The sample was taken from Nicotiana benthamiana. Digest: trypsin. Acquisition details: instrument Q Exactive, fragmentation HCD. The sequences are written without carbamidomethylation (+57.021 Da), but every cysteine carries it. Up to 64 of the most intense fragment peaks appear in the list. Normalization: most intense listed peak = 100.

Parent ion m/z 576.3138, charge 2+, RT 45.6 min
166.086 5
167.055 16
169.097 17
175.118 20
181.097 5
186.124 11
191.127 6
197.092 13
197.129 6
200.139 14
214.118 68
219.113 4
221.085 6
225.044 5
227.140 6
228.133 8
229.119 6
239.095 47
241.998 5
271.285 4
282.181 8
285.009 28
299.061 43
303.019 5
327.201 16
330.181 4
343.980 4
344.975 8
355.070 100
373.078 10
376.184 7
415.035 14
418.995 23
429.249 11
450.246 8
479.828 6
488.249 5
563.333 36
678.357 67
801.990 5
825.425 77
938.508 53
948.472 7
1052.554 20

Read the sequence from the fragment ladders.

The uncharged mass of the precursor at m/z 576.3138 (2+) is 1150.613 Da.

y-ion ladder, read starting at the C-terminus, from H2O plus a proton (19.018):
y1 175.118: +156.100 = R
y3 450.246: +275.128 = a gap that could be F + Q, or K + M(+15.99)
y4 563.333: +113.087 = L/I
y5 678.357: +115.024 = D
y6 825.425: +147.068 = F
y7 938.508: +113.083 = L/I
y8 1052.554: +114.046 = N
Taking the last y ion from MH+ leaves 99.07 = V

Beginning at a proton (1.007), read the b ions from the N-terminus:
b2 214.118: +213.111 = a gap that could be G + R, or N + V
b3 327.201: +113.083 = L/I

So far the sequence reads VNLFDL[gap 275.128]R, with masses in place of the unread parts. I and L are not distinguished.

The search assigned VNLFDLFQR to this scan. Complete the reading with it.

Gap 275.128 -> FQ (275.127)
Total: 1150.613 Da calculated, 1150.613 Da from the precursor.

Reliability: 99%
Fragment annotation:
  825.425 y6
  214.118 b2
  678.357 y5
  938.508 y7
  563.333 y4
  1052.554 y8
  175.118 y1
  327.201 b3
  200.139 int(NL-CO)
  197.092 b2-NH3
  186.124 a2
  450.246 y3
  228.133 int(NL)
  376.184 int(LFD)
  229.119 int(DL)